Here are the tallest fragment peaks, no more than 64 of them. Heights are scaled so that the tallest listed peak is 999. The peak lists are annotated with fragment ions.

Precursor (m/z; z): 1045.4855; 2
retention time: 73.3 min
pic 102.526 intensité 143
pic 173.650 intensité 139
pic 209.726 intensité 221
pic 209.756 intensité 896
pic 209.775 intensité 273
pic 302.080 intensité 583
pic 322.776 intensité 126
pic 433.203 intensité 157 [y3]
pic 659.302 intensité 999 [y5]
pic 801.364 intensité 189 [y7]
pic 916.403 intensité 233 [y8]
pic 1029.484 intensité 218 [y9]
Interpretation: GLAEQQDFATIDAAPEERE
Est. probability: 90%
Modified residues: none | Chemical formula: C88H136N24O35 | Precursor error: -1.7 ppm | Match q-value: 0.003 | Measured neutral mass: 2088.956 Da

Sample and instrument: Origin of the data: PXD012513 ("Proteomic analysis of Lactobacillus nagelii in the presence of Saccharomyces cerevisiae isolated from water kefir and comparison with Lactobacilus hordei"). Label-free proteomics of water kefir lactic acid bacteria (Lactobacillus nagelii and Lactobacillus hordei) grown alone or in co-culture with Saccharomyces cerevisiae, to predict metabolic exchange between bacteria and yeast. Cultures were grown in water kefir medium for 10 h in triplicate; this dataset holds a single-culture L. hordei run. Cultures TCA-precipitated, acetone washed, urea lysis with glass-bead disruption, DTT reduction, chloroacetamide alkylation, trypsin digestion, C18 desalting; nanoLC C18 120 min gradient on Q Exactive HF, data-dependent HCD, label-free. Conditions of this sample: organism: Liquorilactobacillus hordei; strain: TMW 1.1822; material: whole culture cells; treatment: none (single culture); time: 10 hour; medium: water kefir medium. Proteolytic enzyme: trypsin. Spectra were recorded on Q Exactive HF using HCD fragmentation.